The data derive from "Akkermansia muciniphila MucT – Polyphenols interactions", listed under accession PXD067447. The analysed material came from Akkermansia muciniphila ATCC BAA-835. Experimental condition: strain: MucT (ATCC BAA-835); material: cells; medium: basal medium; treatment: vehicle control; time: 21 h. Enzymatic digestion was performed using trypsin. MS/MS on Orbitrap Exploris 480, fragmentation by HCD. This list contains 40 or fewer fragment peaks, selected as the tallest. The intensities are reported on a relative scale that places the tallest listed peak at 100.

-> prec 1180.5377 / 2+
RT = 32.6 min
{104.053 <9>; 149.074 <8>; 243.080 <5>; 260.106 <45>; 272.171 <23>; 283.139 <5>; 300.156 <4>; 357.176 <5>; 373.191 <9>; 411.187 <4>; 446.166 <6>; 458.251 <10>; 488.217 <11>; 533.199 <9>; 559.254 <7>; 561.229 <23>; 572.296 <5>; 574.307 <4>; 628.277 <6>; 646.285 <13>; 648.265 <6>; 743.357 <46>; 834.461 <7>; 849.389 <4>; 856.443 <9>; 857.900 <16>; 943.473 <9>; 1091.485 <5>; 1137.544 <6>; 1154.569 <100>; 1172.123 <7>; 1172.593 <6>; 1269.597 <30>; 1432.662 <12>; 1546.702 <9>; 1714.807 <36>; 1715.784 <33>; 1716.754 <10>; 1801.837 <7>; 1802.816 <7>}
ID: MQIDASPANYDPNSIGNNWPR, almost certain, 99%
Chemical formula: C101H150N30O34S
Bond coverage: 15 of 20
From protein: Catalase (Amuc_2070, B2UPA8)
Residues: 449-469
Neutral mass: 2359.061 Da
Ion assignments: 104.053 = immonium M | 243.080 = b2-NH3 | 260.106 = b2 | 272.171 = y2 | 283.139 = internal PAN | 300.156 = internal IDA | 357.176 = internal QID | 373.191 = b3 | 458.251 = y3 | 488.217 = b4 | 559.254 = b5 | 561.229 = internal PANYD | 572.296 = y4 | 628.277 = b6-H2O | 646.285 = b6 | 743.357 = y6 | 849.389 = y15-NH3++ | 856.443 = y7 | 857.900 = y15++ | 943.473 = y8 | 1091.485 = b10 | 1137.544 = y10-NH3 | 1154.569 = y10 | 1269.597 = y11 | 1432.662 = y12 | 1546.702 = y13 | 1714.807 = y15 | 1801.837 = y16